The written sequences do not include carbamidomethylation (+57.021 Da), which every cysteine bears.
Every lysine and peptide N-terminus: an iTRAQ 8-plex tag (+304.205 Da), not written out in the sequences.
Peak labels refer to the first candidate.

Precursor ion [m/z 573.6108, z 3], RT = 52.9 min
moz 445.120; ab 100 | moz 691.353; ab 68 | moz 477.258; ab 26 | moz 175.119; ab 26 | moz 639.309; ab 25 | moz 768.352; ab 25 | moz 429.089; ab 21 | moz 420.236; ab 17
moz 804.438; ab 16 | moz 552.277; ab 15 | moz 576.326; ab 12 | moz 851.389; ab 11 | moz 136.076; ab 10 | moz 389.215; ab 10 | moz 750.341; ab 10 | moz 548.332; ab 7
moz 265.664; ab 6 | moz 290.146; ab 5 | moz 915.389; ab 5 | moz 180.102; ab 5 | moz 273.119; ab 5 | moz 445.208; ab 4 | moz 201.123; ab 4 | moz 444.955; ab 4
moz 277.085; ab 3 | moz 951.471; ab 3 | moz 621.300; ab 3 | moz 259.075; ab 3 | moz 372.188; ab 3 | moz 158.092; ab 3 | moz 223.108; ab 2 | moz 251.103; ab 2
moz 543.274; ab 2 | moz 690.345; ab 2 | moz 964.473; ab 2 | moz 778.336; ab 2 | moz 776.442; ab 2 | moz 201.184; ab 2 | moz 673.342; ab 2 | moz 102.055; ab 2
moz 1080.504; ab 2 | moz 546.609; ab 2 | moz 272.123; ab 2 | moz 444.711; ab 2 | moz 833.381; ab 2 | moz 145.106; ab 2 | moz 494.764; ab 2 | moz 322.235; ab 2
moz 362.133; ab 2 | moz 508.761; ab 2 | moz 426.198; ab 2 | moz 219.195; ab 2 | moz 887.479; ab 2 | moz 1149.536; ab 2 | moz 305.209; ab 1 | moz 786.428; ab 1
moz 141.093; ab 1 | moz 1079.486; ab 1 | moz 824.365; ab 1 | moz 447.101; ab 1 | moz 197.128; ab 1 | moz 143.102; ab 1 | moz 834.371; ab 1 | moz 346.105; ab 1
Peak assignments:
- y1, 175.119
- y2, 290.146
- y3, 389.215
- y4, 552.277
- y5, 639.309
- y6, 768.352
- y7, 915.389
- b1, 420.236
- b2, 477.258
- b3, 576.326
- b4, 691.353
- b5, 804.438
- b6, 951.471
- b7, 1080.504
- y1-17, 158.092
- y2-17, 273.119
- y3-17, 372.188
- y5-18, 621.300
- y6-18, 750.341
- y7-64, 851.389
- y8-64, 964.473
- y9-64, 1079.486
- b4-18, 673.342
- b5-18, 786.428
- b6-64, 887.479
- b8-18, 1149.536
- a3, 548.332
- a5, 776.442
- int. SY-28, 223.108
- int. SY, 251.103
- int. M(+15.99)E-18, 259.075
- int. GVD, 272.123
- int. M(+15.99)E, 277.085
- immonium E, 102.055
- immonium Y, 136.076
- intact tag, 305.209
Assignment: DGVDLM(+15.99)ESYVDR
Probability: 0.99
Other candidates: none close
Modified residues: oxidation on M6; Chemical formula: C65[13C]7H115N18[15N]O27S; Calculated monoisotopic mass: 1717.8136 Da; Precursor error: -1.7 ppm; Share of listed intensity explained: 65%; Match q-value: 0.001; Residues whose order the peaks leave open: none

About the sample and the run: Source species: Rattus rattus. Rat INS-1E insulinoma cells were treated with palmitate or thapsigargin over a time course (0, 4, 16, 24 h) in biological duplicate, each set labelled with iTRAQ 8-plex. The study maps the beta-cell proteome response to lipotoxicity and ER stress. Sample details: material: INS-1E insulinoma cells; strain: INS-1E. Enzymatic digestion was performed using trypsin. How were the spectra acquired? On LTQ Orbitrap Velos, using HCD.